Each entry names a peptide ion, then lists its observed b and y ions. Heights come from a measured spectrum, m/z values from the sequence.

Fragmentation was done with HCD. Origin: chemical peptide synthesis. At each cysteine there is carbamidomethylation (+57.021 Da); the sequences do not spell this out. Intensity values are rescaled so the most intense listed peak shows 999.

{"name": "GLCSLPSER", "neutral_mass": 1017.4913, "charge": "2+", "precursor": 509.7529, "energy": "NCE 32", "peaks": {"171.113": [110, "b2"],"175.119": [80, "y1"],"244.627": [40, "y4 2+"],"301.169": [10, "y5 2+"],"304.162": [10, "y2"],"331.143": [80, "b3"],"391.194": [40, "y3"],"418.175": [30, "b4"],"424.700": [100, "y7 2+"],"488.246": [999, "y4"],"601.330": [200, "y5"],"688.362": [470, "y6"],"848.393": [300, "y7"]}}

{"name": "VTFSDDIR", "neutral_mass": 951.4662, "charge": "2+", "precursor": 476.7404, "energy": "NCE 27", "peaks": {"175.119": [30, "y1"],"201.123": [320, "b2"],"288.203": [340, "y2"],"376.682": [80, "y6 2+"],"403.230": [50, "y3"],"427.206": [40, "y7 2+"],"518.257": [90, "y4"],"605.289": [430, "y5"],"752.357": [999, "y6"],"853.405": [320, "y7"]}}

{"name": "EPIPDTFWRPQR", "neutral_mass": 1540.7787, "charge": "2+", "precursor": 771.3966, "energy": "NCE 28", "peaks": {"175.119": [70, "y1"],"227.103": [20, "b2"],"400.230": [70, "y3"],"495.767": [390, "y7 2+"],"552.266": [30, "b5"],"553.281": [10, "y8 2+"],"601.807": [200, "y9 2+"],"658.349": [30, "y10 2+"],"684.341": [20, "b11 2+"],"706.875": [999, "y11 2+"],"990.527": [70, "y7"],"1142.563": [30, "b9"],"1202.607": [70, "y9"],"1367.674": [20, "b11"]}}

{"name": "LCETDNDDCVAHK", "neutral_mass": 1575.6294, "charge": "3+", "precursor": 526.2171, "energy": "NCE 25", "peaks": {"147.113": [70, "y1"],"274.122": [450, "b2"],"284.172": [80, "y2"],"307.658": [70, "y5 2+"],"355.209": [120, "y3"],"365.171": [90, "y6 2+"],"403.165": [70, "b3"],"422.685": [40, "y7 2+"],"454.277": [70, "y4"],"479.706": [110, "y8 2+"],"504.212": [30, "b4"],"537.219": [110, "y9 2+"],"587.743": [330, "y10 2+"],"614.308": [120, "y5"],"619.239": [50, "b5"],"652.265": [999, "y11 2+"],"715.769": [20, "b12 2+"],"729.335": [100, "y6"],"732.280": [829, "y12 2+"],"733.282": [180, "b6"],"844.362": [50, "y7"],"848.309": [20, "b7"],"958.405": [40, "y8"],"963.336": [20, "b8"],"1073.432": [40, "y9"],"1174.479": [30, "y10"]}}

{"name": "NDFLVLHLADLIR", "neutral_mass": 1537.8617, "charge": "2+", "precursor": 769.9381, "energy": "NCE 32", "peaks": {"175.119": [140, "y1"],"230.077": [350, "b2"],"288.203": [30, "y2"],"377.146": [999, "b3"],"401.287": [280, "y3"],"419.251": [150, "y7 2+"],"475.793": [80, "y8 2+"],"490.230": [430, "b4"],"516.314": [70, "y4"],"525.327": [100, "y9 2+"],"581.869": [90, "y10 2+"],"587.351": [230, "y5"],"589.298": [190, "b5"],"655.403": [170, "y11 2+"],"700.435": [350, "y6"],"702.382": [40, "b6"],"712.917": [40, "y12 2+"],"837.494": [699, "y7"],"839.441": [60, "b7"],"950.578": [679, "y8"],"952.525": [40, "b8"],"1023.562": [20, "b9"],"1049.647": [390, "y9"],"1138.589": [40, "b10"],"1162.731": [160, "y10"],"1251.673": [20, "b11"],"1309.799": [30, "y11"]}}

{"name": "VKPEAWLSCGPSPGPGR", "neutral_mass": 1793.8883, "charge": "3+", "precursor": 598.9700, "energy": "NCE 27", "peaks": {"175.119": [20, "y1"],"228.171": [190, "b2"],"242.137": [300, "y5 2+"],"285.653": [20, "y6 2+"],"329.193": [70, "y3"],"334.180": [310, "y7 2+"],"356.195": [20, "b6 2+"],"362.690": [110, "y8 2+"],"386.215": [110, "y4"],"412.737": [50, "b7 2+"],"442.706": [190, "y9 2+"],"456.253": [60, "b8 2+"],"483.267": [999, "y5"],"486.222": [100, "y10 2+"],"525.303": [30, "b5"],"542.764": [40, "y11 2+"],"564.779": [30, "b10 2+"],"570.299": [180, "y6"],"613.305": [20, "b11 2+"],"635.803": [20, "y12 2+"],"656.821": [40, "b12 2+"],"667.352": [529, "y7"],"671.322": [20, "y13 2+"],"711.382": [140, "b6"],"724.374": [460, "y8"],"784.370": [220, "y15 2+"],"824.466": [120, "b7"],"848.417": [10, "y16 2+"],"884.404": [150, "y9"],"911.499": [90, "b8"],"971.436": [150, "y10"],"1071.529": [60, "b9"],"1084.520": [30, "y11"],"1128.551": [110, "b10"],"1312.635": [30, "b12"]}}

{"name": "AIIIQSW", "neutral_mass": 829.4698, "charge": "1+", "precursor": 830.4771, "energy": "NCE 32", "peaks": {"185.128": [420, "b2"],"205.097": [150, "y1"],"292.129": [130, "y2"],"298.213": [999, "b3"],"411.297": [160, "b4"],"420.188": [70, "y3"],"533.272": [30, "y4"],"539.355": [20, "b5"],"626.387": [20, "b6"]}}

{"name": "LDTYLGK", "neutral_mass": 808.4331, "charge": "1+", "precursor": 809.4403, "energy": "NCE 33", "peaks": {"147.113": [120, "y1"],"204.134": [649, "y2"],"229.118": [320, "b2"],"317.218": [979, "y3"],"330.166": [999, "b3"],"480.282": [320, "y4"],"493.229": [430, "b4"],"581.329": [460, "y5"],"606.313": [110, "b5"],"663.335": [40, "b6"],"696.356": [110, "y6"]}}

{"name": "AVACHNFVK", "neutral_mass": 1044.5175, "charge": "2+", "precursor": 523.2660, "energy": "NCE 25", "peaks": {"147.113": [50, "y1"],"171.113": [110, "b2"],"242.150": [20, "b3"],"246.181": [20, "y2"],"402.695": [30, "y6 2+"],"438.213": [270, "y7 2+"],"487.747": [70, "y8 2+"],"507.293": [20, "y4"],"644.352": [40, "y5"],"800.351": [40, "b7"],"804.382": [999, "y6"],"875.419": [200, "y7"],"899.419": [60, "b8"]}}